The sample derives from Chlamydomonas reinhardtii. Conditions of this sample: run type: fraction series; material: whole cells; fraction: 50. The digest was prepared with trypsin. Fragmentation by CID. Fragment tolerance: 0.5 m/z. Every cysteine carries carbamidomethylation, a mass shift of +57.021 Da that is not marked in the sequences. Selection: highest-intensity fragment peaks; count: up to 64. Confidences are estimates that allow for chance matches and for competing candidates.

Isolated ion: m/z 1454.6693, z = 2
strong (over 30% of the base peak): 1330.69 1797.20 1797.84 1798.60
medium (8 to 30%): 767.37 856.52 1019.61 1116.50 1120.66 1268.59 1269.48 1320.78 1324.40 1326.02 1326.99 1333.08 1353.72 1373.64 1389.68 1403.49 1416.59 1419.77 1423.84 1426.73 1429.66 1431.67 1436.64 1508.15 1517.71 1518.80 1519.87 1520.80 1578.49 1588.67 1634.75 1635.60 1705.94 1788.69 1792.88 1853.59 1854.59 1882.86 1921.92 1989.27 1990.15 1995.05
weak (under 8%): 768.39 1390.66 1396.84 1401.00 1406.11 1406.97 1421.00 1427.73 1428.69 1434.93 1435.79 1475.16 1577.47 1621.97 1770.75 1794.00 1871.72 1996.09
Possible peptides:
1. [Acetyl]-SDHEVETFESADAGASLTYPQQAGTVR (90%)
PTMs: acetylation on the N-terminus
Calculated mass: 2907.3159 Da
Intensity explained: 28%
Backbone bonds with an ion: 10 of 26
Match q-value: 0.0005
From protein: Eukaryotic translation initiation factor 5A (CHLRE_02g097400v5, A8I297)
Organism: Chlamydomonas reinhardtii
Fragment matches: {"y8": 856.52, "y9": 1019.61, "b9": 1116.50, "y10": 1120.66, "y12": 1320.78, "b12": 1389.68, "b12 M+1": 1390.66, "b14": 1517.71, "b14 M+1": 1518.80, "y15": 1519.87, "y15 M+1": 1520.80, "b15": 1588.67, "y16": 1634.75, "y16 M+1": 1635.60, "y17": 1705.94, "b17-H2O": 1770.75, "b17": 1788.69, "y18": 1792.88, "y18 M+1": 1794.00, "b18-H2O": 1871.72, "y19": 1921.92}